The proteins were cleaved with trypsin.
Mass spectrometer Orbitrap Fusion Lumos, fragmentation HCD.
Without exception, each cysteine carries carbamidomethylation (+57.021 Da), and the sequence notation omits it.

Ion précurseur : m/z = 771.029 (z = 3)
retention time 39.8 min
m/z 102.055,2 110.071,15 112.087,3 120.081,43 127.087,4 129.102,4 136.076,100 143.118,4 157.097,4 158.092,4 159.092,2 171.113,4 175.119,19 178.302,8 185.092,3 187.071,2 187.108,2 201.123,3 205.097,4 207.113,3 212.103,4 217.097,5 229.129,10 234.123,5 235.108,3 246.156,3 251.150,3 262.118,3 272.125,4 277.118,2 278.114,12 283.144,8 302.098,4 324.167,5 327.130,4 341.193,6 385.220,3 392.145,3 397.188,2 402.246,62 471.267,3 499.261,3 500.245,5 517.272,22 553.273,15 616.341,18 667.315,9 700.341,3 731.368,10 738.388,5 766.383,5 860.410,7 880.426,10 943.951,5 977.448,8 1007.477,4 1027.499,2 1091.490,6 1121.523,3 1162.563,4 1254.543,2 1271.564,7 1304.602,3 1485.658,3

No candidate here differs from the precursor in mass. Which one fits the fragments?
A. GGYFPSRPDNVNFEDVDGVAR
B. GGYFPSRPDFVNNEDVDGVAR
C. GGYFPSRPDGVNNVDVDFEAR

Answer: A (GGYFPSRPDNVNFEDVDGVAR). The matched b and y ions number 14 for A, 10 for B and 5 for C.

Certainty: almost certain, 99%
Annotated peaks: 175.12 = y1 | 246.16 = y2 | 402.25 = y4 | 517.27 = y5 | 616.34 = y6 | 731.37 = y7 | 860.41 = y8 | 1007.48 = y9 | 1121.52 = y10 | 943.95 = y17^2+ | 278.11 = b3 | 977.45 = b9 | 1091.49 = b10 | 1304.60 = b12 | 158.09 = y1-NH3 | 229.13 = y2-NH3 | 385.22 = y4-NH3 | 499.26 = y5-H2O | 500.25 = y5-NH3 | 129.10 = int. GV-CO | 143.12 = int. VA-CO | 157.10 = int. GV | 171.11 = int. VA | 185.09 = int. PS | 234.12 = int. NF-CO | 262.12 = int. NF | 272.13 = int. VDG | 277.12 = int. FE | 327.13 = int. PDN | 341.19 = int. PSR | 392.15 = int. FED | 553.27 = int. PSRPD | 667.32 = int. PSRPDN | 102.06 = immonium E | 112.09 = immonium R-NH3 | 120.08 = immonium F | 136.08 = immonium Y